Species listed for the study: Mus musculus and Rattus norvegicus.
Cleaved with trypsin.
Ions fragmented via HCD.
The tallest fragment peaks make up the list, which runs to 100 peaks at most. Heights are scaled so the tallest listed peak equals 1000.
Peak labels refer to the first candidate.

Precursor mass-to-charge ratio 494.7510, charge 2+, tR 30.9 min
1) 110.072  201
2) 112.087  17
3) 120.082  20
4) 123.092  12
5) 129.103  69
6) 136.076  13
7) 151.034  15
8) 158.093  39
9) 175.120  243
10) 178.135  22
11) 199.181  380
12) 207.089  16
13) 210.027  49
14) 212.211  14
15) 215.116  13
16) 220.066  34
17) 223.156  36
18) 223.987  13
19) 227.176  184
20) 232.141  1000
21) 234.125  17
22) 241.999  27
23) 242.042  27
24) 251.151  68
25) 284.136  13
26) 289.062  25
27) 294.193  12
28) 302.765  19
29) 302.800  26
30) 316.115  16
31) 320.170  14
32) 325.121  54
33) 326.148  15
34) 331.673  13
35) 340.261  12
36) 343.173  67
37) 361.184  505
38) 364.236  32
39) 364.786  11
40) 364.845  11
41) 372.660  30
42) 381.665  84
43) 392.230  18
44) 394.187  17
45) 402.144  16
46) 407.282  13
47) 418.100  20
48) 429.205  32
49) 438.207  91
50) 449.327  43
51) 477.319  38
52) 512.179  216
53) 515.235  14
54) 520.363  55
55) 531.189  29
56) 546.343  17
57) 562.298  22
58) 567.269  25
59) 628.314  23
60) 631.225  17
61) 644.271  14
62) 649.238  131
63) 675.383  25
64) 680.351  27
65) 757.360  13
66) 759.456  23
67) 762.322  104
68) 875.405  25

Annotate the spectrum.
y1 175.120
y2 232.141
y3 361.184
y4 512.179
y5 649.238
y5++ 325.121
y6 762.322
y6++ 381.665
y7 875.405
y7++ 438.207
b2 227.176
b3 340.261
b4 477.319
b5 628.314
b6 757.360
y1-NH3 158.093
y2-NH3 215.116
y3-H2O 343.173
y5-H2O 631.225
y5-H2O++ 316.115
y6-H2O++ 372.660
y7-H2O++ 429.205
a2 199.181
a4 449.327
internal LH-CO 223.156
internal LH 251.151
internal HC[+47.9847] 289.062
internal LLH 364.236
internal LHC[+47.9847] 402.144
internal LHC[+47.9847]E 531.189
imm. H 110.072
imm. R-NH3 112.087

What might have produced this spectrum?
LLLHC[+47.9847]EGR
Match probability: 90%
Could also be: none

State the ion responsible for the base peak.
The ion at m/z 232.141 is y2, corresponding to the last 2 residues (GR), charge 1+.

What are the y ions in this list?
y1, y2, y3, y4, y5, y6 and y7.